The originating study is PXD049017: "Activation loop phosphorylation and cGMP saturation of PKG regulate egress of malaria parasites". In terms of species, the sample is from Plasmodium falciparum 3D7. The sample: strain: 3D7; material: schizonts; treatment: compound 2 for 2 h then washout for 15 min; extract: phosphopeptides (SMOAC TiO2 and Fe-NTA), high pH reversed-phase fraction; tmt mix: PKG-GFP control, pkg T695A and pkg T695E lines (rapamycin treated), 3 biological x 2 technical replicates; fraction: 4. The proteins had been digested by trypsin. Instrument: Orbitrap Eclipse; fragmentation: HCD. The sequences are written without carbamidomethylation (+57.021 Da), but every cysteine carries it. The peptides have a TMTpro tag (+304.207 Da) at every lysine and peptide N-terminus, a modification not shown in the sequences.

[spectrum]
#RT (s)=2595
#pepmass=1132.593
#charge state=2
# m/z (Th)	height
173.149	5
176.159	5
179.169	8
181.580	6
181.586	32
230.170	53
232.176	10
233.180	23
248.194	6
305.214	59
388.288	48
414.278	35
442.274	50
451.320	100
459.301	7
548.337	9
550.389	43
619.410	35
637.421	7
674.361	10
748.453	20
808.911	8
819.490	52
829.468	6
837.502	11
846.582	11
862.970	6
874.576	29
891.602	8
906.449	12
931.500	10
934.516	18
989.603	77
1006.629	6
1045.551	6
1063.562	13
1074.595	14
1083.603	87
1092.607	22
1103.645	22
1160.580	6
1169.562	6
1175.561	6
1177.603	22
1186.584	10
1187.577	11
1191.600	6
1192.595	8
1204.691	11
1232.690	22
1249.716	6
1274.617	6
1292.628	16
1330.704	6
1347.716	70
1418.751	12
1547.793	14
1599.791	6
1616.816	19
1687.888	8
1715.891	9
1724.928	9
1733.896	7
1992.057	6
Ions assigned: y1 +K at 451.320, y2 +V at 550.389, b1 +H at 442.274, b2 +K at 874.576, b3 +D at 989.603, b4 +N at 1103.645, b5 +E at 1232.690, b6 +D at 1347.716, b6++ at 674.361, b7 +A at 1418.751, b8 +E at 1547.793, y3-H3PO4 at 619.410, y4-H3PO4 at 748.453, y5-H3PO4 at 819.490, y6-H3PO4 at 934.516, y7-H3PO4 at 1063.562, y8-H3PO4 at 1177.603, y9-H3PO4 at 1292.628, y10-H3PO4 at 1724.928, y10-H3PO4++ at 862.970, b9-H3PO4 at 1616.816, b9-H3PO4++ at 808.911, b10-H3PO4 at 1715.891, a1 at 414.278, a2 at 846.582, a5 at 1204.691, parent-H3PO4++ at 1083.603, KD internal at 548.337, whole tag at 305.214
Match: HKDNEDAES(ph)VK [high]
Molecular formula: C75[13C]21H158N19[15N]6O34P | Share of listed intensity explained: 69% | Backbone bonds with an ion: 10 of 10 | Observed mass: 2263.171 Da | Order not fixed by the main ion series: none